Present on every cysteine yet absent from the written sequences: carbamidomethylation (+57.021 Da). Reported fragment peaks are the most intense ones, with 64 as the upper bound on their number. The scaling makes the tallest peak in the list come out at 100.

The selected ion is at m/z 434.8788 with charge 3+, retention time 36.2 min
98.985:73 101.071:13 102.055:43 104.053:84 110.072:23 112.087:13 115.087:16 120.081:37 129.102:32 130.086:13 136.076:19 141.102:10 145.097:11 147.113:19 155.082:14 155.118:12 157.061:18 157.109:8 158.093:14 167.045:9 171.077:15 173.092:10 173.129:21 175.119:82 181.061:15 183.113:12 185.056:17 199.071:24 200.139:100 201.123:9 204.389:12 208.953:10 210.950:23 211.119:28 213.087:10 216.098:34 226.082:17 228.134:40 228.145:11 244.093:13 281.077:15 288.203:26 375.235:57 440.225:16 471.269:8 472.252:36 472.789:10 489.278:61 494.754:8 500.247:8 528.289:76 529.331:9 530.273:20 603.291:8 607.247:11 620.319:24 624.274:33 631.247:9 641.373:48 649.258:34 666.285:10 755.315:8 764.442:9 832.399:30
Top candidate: NEARPDMNSLR (secure, 99%)
Mods: none; Precursor mass error: -0.0 ppm; Intensity explained: 39%; Bonds covered: 8 of 10; Residues the ladder does not order: N1-E2, P5-D6
Identified fragments:
102.055 → immonium E
104.053 → immonium M
112.087 → immonium R-NH3
157.109 → y1-H2O
158.093 → y1-NH3
175.119 → y1
216.098 → a2
226.082 → b2-H2O
244.093 → b2
288.203 → y2
375.235 → y3
440.225 → internal ARPD
471.269 → y4-H2O
472.252 → y4-NH3
489.278 → y4
494.754 → y8 2+
530.273 → y9 2+
603.291 → y5-NH3
620.319 → y5
666.285 → b6-NH3
832.399 → y7

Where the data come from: enzyme=trypsin. Source instrument: Q Exactive.